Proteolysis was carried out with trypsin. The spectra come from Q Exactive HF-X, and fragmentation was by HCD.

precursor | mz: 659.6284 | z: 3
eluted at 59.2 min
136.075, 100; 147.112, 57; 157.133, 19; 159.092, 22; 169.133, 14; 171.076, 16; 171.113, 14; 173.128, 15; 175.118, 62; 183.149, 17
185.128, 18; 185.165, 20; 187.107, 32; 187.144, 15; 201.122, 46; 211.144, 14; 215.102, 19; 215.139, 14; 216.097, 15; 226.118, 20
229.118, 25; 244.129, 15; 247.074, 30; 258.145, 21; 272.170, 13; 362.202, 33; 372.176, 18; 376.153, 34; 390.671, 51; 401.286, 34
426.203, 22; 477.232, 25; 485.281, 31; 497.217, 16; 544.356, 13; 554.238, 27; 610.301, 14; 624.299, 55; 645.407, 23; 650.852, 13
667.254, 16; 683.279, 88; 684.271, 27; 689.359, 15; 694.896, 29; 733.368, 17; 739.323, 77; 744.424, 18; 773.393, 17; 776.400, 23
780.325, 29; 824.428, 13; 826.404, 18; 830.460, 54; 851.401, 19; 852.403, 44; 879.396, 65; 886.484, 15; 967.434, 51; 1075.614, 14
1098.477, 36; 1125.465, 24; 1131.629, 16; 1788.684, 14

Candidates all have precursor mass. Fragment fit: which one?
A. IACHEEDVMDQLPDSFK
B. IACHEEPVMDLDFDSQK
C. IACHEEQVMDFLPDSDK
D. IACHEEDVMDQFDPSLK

B, i.e. IACHEEPVMDLDFDSQK. b and y ion matches: 4 for A, 15 for B, 4 for C and 4 for D.

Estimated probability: 99%
Interpreted peaks:
- y1, 147.112
- a2, 157.133
- b2, 185.128
- internal DL-CO, 201.122
- internal SQ, 216.097
- internal DL, 229.118
- internal MD, 247.074
- y2-NH3, 258.145
- y3, 362.202
- b7^2, 390.671
- y4, 477.232
- b5, 554.238
- y5, 624.299
- b6, 683.279
- y6, 739.323
- b7, 780.325
- a8, 851.401
- y7, 852.403
- b8, 879.396
- y8, 967.434
- y9, 1098.477
- b10, 1125.465